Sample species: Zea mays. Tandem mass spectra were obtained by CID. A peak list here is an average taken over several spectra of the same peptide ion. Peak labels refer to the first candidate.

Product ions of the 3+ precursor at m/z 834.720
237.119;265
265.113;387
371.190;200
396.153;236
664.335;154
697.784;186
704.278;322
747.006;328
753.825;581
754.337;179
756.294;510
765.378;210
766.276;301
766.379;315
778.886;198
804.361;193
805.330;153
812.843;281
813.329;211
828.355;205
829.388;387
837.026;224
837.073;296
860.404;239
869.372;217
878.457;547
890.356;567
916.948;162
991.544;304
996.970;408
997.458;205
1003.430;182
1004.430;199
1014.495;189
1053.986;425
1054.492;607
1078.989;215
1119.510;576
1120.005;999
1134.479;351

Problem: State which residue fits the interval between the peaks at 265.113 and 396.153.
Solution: They sit 131.040 apart, and that matches methionine (M) (residue mass 131.040).

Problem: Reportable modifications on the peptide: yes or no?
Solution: Yep: carbamidomethylation on C5.

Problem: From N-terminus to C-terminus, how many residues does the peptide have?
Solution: Residues: 21.

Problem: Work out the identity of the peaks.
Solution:
664.34: y(6)
765.38: y(7) +T
878.46: y(8) +L
991.54: y(9) +I
778.89: y(14)²⁺
860.40: y(15)²⁺ +Y
916.95: y(16)²⁺ +L
996.97: y(17)²⁺ +C(cam)
1053.99: y(18)²⁺ +N
1119.51: y(19)²⁺ +M
265.11: b(2) +TY
396.15: b(3) +M
756.29: b(12)²⁺
812.84: b(13)²⁺ +I
869.37: b(14)²⁺ +L
766.28: b(6)-NH3
237.12: a(2)
997.46: y(17)²⁺ isotope
1054.49: y(18)²⁺ isotope
1120.01: y(19)²⁺ isotope

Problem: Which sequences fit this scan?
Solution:
- TYMNC(cam)LYGHQNEILTMDALSK (99%)

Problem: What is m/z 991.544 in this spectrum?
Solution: The m/z 991.544 peak is y(9), meaning the last 9 residues (ILTMDALSK), charge 1+.

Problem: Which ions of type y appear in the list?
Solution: y6, y7, y8, y9, y14, y15, y16, y17, y18 and y19.

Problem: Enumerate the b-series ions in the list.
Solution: b2, b3, b12, b13 and b14.